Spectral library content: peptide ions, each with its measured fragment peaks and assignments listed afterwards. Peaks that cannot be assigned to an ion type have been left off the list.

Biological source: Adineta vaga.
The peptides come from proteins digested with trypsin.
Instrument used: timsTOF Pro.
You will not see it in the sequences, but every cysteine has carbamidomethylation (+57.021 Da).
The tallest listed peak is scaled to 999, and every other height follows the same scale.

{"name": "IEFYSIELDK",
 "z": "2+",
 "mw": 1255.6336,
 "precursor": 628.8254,
 "Mz": [215.142,243.134,330.168,375.225,398.170,504.266,617.350,622.287,640.299,686.375,704.383,753.378,867.445,1014.517,1143.560],
 "rel_int": [67,146,58,165,46,155,121,78,83,69,622,45,599,999,354],
 "annotation": ["a2+","b2+","internal SIE","y3+","internal FYS","y4+","y5+","b5-H2O+","b5+","y6-H2O+","y6+","b6+","y7+","y8+","y9+"]}
Posterior probability: 99%

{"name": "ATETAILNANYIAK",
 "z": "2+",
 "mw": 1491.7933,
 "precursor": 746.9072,
 "Mz": [284.125,331.232,349.151,385.172,397.209,403.184,446.224,456.211,462.236,463.198,474.223,569.294,587.308,608.343,679.377,682.376,793.422,868.434,885.482,889.483,906.504,1002.563,1019.590,1090.627,1191.680],
 "rel_int": [91,67,45,227,66,211,96,315,49,63,178,176,216,136,295,66,787,52,67,79,999,50,733,331,208],
 "annotation": ["b3-H2O+","y3+","internal ANY","b4-H2O+","y7++","b4+","a5+","b5-H2O+","internal ANYI","internal NANY","b5+","b6-H2O+","b6+","y5+","y6+","b7-H2O+","y7+","b9-NH3+","b9+","y8-NH3+","y8+","y9-NH3+","y9+","y10+","y11+"]}
Posterior probability: 99%